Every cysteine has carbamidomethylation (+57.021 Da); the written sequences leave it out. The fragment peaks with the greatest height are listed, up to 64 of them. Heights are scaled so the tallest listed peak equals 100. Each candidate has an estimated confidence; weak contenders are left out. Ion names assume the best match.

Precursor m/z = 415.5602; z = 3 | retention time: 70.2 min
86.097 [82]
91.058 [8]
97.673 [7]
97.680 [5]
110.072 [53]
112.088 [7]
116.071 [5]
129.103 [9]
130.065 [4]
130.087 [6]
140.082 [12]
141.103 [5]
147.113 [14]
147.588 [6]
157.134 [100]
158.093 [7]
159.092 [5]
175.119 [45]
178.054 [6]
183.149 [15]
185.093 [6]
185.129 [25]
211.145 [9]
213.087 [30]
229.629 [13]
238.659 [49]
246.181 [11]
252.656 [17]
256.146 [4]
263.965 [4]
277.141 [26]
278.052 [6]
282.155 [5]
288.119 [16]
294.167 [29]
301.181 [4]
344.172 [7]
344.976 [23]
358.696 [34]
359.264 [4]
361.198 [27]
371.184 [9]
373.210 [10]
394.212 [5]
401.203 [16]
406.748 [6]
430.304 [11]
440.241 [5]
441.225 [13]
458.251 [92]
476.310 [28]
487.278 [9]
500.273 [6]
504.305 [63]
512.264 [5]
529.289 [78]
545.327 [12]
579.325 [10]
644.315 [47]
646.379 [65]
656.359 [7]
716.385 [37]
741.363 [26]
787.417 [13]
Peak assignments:
m/z 175.119: y(1)
m/z 361.198: y(2)
m/z 458.251: y(3)
m/z 229.629: y(3)++
m/z 529.289: y(4)
m/z 644.315: y(5)
m/z 741.363: y(6)
m/z 371.184: y(6)++
m/z 294.167: b(2)
m/z 147.588: b(2)++
m/z 504.305: b(4)
m/z 252.656: b(4)++
m/z 301.181: b(5)++
m/z 716.385: b(6)
m/z 358.696: b(6)++
m/z 787.417: b(7)
m/z 394.212: b(7)++
m/z 158.093: y(1)-NH3
m/z 344.172: y(2)-NH3
m/z 440.241: y(3)-H2O
m/z 441.225: y(3)-NH3
m/z 512.264: y(4)-NH3
m/z 277.141: b(2)-NH3
m/z 373.210: b(3)-H2O
m/z 487.278: b(4)-NH3
m/z 476.310: a(4)
m/z 183.149: int(PL-CO)
m/z 185.093: int(PD-CO)
m/z 211.145: int(PL)
m/z 213.087: int(PD)
m/z 86.097: Imm-L/I
m/z 110.072: Imm-H
m/z 112.088: Imm-R-NH3
m/z 159.092: Imm-W
Putative IDs:
1) HRPLPDAPWR | near certain, 99%
PTMs: none; Elemental formula: C57H85N19O13; Mass error: +1.1 ppm; Intensity explained: 65%; Bonds covered: 7 of 9; Protein match: Uncharacterized protein (LtaPh_2808600, A0A640KKI8); Measured neutral mass: 1243.659 Da; Residues the ladder does not order: H1-R2, P3-L4

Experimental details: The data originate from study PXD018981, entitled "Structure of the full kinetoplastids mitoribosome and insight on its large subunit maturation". Species in the dataset: Leishmania tarentolae and Trypanosoma cruzi cruzi. Cleavage enzyme: trypsin. Run on Q Exactive, fragmented with HCD.